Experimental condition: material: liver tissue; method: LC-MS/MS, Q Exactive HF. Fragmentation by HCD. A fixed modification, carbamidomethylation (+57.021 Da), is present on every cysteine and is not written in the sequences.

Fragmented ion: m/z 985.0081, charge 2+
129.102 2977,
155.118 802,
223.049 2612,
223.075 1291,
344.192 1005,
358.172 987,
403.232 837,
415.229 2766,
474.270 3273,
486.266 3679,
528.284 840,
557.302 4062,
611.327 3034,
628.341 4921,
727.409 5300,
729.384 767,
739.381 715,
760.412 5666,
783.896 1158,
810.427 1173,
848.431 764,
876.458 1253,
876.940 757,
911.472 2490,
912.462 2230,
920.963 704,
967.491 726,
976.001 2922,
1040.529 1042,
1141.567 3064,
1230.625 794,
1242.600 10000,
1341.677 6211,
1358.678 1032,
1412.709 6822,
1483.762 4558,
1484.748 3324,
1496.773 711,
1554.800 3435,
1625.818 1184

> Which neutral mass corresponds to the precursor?
Computed: 1968.002 Da. Method: (m/z − 1.00728) × 2.

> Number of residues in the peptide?
21 residues long.

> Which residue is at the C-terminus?
Lysine [K].

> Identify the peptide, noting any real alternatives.
KSGAAAAAVTTETAQHAQGAK (prob. 0.99)

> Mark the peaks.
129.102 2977 [y1-H2O],
155.118 802 [unknown],
223.049 2612 [unknown],
223.075 1291 [unknown],
344.192 1005 [b4],
358.172 987 [unknown],
403.232 837 [y4],
415.229 2766 [b5],
474.270 3273 [y5],
486.266 3679 [b6],
528.284 840 [unknown],
557.302 4062 [b7],
611.327 3034 [y6],
628.341 4921 [b8],
727.409 5300 [b9],
729.384 767 [unknown],
739.381 715 [y7],
760.412 5666 [unknown],
783.896 1158 [b17²⁺],
810.427 1173 [y8],
848.431 764 [unknown],
876.458 1253 [unknown],
876.940 757 [unknown],
911.472 2490 [y9],
912.462 2230 [b11-NH3],
920.963 704 [y20²⁺],
967.491 726 [unknown],
976.001 2922 [precursor-H2O²⁺],
1040.529 1042 [y10],
1141.567 3064 [y11],
1230.625 794 [b14],
1242.600 10000 [y12],
1341.677 6211 [y13],
1358.678 1032 [b15],
1412.709 6822 [y14],
1483.762 4558 [y15],
1484.748 3324 [unknown],
1496.773 711 [unknown],
1554.800 3435 [y16],
1625.818 1184 [y17]

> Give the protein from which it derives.
Ferrochelatase, mitochondrial (FECH, P22830), residues 37 to 57.

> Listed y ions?
y4, y5, y6, y7, y8, y9, y10, y11, y12, y13, y14, y15, y16, y17 and y20.